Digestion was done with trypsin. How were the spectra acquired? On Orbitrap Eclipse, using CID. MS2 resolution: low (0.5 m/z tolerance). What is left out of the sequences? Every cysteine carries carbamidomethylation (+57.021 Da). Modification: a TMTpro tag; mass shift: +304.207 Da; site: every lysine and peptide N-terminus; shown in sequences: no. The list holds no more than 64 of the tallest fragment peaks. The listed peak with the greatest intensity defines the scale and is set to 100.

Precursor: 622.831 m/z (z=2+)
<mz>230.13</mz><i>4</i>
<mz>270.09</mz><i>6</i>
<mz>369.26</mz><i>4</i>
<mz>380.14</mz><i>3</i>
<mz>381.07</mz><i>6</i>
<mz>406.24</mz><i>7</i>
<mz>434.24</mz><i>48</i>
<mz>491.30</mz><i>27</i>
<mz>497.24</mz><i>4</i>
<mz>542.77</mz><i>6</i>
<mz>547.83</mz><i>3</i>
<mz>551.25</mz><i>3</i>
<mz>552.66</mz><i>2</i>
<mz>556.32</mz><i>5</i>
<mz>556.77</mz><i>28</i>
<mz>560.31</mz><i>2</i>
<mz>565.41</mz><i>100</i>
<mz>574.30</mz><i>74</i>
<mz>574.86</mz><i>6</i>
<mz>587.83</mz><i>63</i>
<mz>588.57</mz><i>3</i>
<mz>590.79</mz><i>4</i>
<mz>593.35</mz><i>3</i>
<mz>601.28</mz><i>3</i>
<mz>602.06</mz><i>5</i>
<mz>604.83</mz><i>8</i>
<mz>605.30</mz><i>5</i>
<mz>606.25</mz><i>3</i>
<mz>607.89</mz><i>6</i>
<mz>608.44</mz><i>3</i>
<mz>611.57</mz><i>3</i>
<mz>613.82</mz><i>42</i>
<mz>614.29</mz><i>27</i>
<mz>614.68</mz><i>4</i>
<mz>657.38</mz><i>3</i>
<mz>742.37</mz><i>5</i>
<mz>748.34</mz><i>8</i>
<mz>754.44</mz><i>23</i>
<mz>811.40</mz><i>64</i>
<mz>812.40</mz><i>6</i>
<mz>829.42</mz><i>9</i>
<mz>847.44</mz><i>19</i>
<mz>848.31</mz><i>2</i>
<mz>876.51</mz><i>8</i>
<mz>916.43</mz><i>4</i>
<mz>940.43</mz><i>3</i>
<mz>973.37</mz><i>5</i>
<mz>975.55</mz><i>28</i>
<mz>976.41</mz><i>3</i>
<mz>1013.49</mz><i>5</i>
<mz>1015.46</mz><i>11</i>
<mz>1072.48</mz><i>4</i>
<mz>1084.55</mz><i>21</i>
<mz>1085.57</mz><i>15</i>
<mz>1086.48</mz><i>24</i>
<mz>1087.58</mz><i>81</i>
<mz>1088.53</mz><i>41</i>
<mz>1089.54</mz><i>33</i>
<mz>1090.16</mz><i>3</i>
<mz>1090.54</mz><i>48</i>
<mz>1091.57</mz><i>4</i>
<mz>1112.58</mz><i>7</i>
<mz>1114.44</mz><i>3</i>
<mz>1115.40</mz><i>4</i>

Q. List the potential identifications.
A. EGPPGSSGRP
Confidence: almost certain

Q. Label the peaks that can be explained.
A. 754.44 (y8) | 811.40 (y9) | 434.24 (b1) | 491.30 (b2) | 742.37 (b5) | 829.42 (b6) | 916.43 (b7) | 973.37 (b8) | 565.41 (b9++) | 1112.58 (b9-NH3) | 613.82 (precursor-H2O++) | 812.40 (y9 isotope)

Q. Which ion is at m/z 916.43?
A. m/z 916.43 is assigned as b7, that is, the first 7 residues (EGPPGSS), charge 1+.